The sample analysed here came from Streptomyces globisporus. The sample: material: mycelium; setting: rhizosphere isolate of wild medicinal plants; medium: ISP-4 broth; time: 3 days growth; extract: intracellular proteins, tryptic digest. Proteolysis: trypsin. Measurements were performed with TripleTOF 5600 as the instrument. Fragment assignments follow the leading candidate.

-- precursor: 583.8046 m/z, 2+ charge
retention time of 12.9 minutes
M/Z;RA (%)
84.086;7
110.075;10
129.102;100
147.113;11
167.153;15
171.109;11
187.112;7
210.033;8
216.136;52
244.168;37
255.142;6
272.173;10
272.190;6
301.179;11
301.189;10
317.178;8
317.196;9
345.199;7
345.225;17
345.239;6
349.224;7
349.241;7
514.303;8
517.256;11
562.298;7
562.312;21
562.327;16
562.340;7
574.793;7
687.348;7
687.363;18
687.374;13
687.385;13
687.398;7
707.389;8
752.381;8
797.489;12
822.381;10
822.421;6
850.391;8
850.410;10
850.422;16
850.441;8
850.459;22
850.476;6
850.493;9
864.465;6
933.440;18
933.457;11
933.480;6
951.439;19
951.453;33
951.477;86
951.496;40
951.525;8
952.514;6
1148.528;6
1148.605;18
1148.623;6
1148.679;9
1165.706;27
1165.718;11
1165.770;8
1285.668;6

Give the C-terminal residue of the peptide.
It is lysine (K).

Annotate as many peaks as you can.
129.102 [y1-18], 147.113 [y1], 216.136 [b2], 244.168 [y2], 317.178 [b3], 517.256 [y5], 574.793 [precursor-18^2], 687.363 [y7], 850.422 [y8], 933.457 [y9-18], 951.477 [y9]

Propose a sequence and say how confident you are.
SKTYGLGDTPK, 99%

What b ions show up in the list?
b2 and b3.

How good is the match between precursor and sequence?
A theoretical m/z of 583.8062 puts the error at -2.8 ppm.

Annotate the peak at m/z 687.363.
Assignment for m/z 687.363: y7, i.e. the last 7 residues (GLGDTPK), charge 1+.